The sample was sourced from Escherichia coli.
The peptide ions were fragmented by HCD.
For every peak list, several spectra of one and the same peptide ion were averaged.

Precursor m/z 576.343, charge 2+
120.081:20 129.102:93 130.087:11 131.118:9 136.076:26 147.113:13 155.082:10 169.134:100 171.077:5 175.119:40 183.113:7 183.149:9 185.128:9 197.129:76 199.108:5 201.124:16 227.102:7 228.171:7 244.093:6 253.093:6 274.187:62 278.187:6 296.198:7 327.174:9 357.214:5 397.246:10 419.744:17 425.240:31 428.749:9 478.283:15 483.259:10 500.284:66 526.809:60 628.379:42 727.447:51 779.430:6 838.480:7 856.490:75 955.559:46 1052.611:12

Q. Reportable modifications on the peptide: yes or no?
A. No, there is none to report.

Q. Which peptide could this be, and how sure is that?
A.
1. VPVEVKPEVR: very strong, 99%

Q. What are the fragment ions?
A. {"a2": 169.134, "y1": 175.119, "b2": 197.129, "int(PE-CO)": 199.108, "int(PE)": 227.102, "int(VK)": 228.171, "y2": 274.187, "b3-H2O": 278.187, "b3": 296.198, "int(EVK)": 357.214, "a4": 397.246, "y7-H2O 2+": 419.744, "b4": 425.240, "y7 2+": 428.749, "y8 2+": 478.283, "y4-NH3": 483.259, "y4": 500.284, "y9 2+": 526.809, "y5": 628.379, "y6": 727.447, "y7-H2O": 838.480, "y7": 856.490, "y8": 955.559, "y9": 1052.611}

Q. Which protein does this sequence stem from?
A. Autonomous glycyl radical cofactor (grcA, P68066), residues 57 to 66.

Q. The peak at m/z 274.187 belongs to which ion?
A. Peak at m/z 274.187, assigned y2: the last 2 residues (VR), charge 1+.

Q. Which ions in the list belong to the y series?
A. y1, y2, y4, y5, y6, y7, y8 and y9.

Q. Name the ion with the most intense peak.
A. Ion a2 is the peak at m/z 169.134: the first 2 residues (VP), charge 1+, minus CO.